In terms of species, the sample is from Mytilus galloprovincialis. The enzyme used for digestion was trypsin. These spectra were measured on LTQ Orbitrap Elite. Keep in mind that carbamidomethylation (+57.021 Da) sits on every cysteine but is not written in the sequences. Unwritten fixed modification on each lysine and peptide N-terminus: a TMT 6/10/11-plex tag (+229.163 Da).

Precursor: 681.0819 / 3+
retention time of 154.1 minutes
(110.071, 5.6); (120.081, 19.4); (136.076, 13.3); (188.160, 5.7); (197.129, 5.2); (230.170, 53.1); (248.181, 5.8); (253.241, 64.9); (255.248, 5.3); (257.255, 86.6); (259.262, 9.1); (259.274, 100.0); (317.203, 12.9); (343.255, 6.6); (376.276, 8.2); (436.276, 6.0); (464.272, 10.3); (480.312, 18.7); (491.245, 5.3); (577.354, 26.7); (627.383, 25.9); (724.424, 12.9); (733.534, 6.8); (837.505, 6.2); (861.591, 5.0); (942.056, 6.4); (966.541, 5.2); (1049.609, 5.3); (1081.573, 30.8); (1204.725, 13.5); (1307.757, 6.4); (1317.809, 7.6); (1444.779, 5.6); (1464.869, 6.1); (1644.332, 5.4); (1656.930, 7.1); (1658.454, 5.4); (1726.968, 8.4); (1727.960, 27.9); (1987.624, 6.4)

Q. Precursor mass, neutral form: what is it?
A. Applying (m/z − 1.00728) × 3 yields 2040.224 Da.

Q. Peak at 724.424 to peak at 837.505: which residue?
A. Observed 113.081, residue mass 113.084, matched to leucine or isoleucine (L/I).

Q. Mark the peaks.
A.
* 376.276 = y1 +K
* 733.534 = y2 +K
* 861.591 = y3 +Q
* 1204.725 = y6 +EDV
* 1317.809 = y7 +L
* 1464.869 = y8 +F
* 317.203 = b1 +S
* 464.272 = b2 +F
* 577.354 = b3 +L
* 724.424 = b4 +F
* 837.505 = b5 +L
* 966.541 = b6 +E
* 1081.573 = b7 +D
* 436.276 = a2
* 120.081 = F immonium
* 230.170 = intact tag

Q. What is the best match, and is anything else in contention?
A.
1. SFLFLEDVQKK (99%)

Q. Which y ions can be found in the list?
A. y1, y2, y3, y6, y7 and y8.